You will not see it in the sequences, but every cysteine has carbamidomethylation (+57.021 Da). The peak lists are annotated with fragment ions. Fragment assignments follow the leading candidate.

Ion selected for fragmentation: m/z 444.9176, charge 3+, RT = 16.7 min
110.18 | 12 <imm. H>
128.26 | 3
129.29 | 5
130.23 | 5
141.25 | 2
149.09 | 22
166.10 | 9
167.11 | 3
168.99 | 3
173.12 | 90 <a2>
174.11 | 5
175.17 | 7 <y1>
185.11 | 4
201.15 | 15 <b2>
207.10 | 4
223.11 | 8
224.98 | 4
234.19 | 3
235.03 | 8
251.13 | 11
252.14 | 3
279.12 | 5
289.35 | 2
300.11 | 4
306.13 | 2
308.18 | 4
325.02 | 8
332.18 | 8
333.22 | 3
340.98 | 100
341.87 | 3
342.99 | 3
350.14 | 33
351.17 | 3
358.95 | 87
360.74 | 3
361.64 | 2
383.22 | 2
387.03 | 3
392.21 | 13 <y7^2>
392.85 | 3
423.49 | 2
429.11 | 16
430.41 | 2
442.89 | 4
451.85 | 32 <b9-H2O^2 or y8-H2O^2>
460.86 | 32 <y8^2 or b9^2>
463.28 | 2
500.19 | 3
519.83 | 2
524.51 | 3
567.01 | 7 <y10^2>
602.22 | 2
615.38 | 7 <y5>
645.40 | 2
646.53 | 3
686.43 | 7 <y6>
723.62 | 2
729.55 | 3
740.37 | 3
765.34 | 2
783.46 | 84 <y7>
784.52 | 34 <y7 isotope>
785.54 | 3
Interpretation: SLVIHPATTTHR (confidence 99%)
Calculated monoisotopic mass: 1331.7310 Da; Precursor error: -0.0 ppm; Matched intensity: 44%; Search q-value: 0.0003; Neutral mass: 1331.731 Da

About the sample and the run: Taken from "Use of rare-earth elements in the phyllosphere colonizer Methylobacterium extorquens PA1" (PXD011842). Species of origin: Methylorubrum extorquens PA1. Sample details: strain: PA1; material: bacterial cells. Proteins were cut into peptides with trypsin. Peptides were fragmented with HCD and the spectra were recorded on Orbitrap Fusion. MS2 resolution: low (0.5 m/z tolerance).